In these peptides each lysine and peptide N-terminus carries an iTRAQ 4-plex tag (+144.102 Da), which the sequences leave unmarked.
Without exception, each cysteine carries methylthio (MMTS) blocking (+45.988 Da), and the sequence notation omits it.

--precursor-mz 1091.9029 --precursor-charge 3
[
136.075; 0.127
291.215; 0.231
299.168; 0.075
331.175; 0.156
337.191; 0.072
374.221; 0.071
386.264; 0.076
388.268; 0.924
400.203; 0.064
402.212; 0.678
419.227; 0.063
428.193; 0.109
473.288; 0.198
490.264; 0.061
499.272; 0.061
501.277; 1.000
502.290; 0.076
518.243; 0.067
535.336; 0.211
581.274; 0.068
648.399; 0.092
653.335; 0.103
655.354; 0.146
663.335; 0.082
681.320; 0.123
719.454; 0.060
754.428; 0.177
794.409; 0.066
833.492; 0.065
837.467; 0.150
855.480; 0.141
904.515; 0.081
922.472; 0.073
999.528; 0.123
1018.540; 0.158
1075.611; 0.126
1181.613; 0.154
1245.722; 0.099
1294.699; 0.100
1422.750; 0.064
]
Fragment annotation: 291.215 = y1+; 388.268 = y2+; 535.336 = y3+; 719.454 = y5+; 833.492 = y6+; 1075.611 = y9+; 1245.722 = y11+; 331.175 = b2+; 402.212 = b3+; 501.277 = b4+; 655.354 = b6+; 754.428 = b7+; 855.480 = b8+; 1018.540 = b9+; 1181.613 = b10+; 1294.699 = b11+; 1422.750 = b12+; 837.467 = b8-H2O+; 374.221 = a3+; 473.288 = a4+; 136.075 = imm. Y
Proposed peptide: GEAVPGVTYYIQGAYDEAGLGNANALFPK
Confidence: secure
PTMs: only the fixed ones
Chemical formula: C144[13C]6H225N35[15N]2O45
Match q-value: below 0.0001
Source protein: Major outer membrane protein 40 (omp40, Q9Z4J5)
Residues: 69-97
Species: Acidithiobacillus ferrooxidans
Neutral mass: 3272.687 Da

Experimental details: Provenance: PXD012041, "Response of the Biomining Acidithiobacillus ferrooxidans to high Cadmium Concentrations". The sample was taken from Acidithiobacillus ferrooxidans ATCC 53993. The digestion used trypsin. Data acquired on TripleTOF 5600.